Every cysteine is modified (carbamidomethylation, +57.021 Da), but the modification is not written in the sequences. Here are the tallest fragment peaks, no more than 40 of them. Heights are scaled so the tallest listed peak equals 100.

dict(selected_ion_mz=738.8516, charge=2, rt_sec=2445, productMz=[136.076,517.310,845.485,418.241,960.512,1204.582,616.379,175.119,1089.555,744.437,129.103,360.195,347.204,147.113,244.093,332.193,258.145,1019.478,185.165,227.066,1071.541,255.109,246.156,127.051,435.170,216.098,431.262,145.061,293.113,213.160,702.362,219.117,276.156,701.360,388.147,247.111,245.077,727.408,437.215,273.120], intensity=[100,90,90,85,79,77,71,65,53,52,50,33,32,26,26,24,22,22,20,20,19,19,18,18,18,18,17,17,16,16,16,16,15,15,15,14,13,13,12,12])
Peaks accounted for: 175.119 -> y1 +R; 246.156 -> y2 +A; 347.204 -> y3 +T; 418.241 -> y4 +A; 517.310 -> y5 +V; 616.379 -> y6 +V; 744.437 -> y7 +Q; 845.485 -> y8 +T; 960.512 -> y9 +D; 1089.555 -> y10 +E; 1204.582 -> y11 +D; 145.061 -> b2 +GS; 273.120 -> b3 +Q; 388.147 -> b4 +D; 727.408 -> y7-NH3; 1071.541 -> y10-H2O; 127.051 -> b2-H2O; 255.109 -> b3-H2O; 216.098 -> internal-SQ; 227.066 -> internal-DE-H2O; 244.093 -> internal-QD; 245.077 -> internal-DE
Proposed sequence: GSQDEDTQVVATAR
Estimated probability: 0.99
PTMs: none
Elemental formula: C58H97N19O26
Theoretical neutral mass: 1475.6852 Da
Precursor error: +2.3 ppm
Cleavages seen: 12 of 13
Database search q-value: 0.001
Specificity: one end was not made by the enzyme

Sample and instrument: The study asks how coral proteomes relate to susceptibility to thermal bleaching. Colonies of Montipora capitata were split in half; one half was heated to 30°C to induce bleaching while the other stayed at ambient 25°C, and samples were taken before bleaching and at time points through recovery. Conditions of this sample: organism: Montipora capitata; material: coral tissue and skeletal matrix. The proteins had been digested by trypsin. For these measurements the instrument was Q Exactive and fragmentation was done by HCD.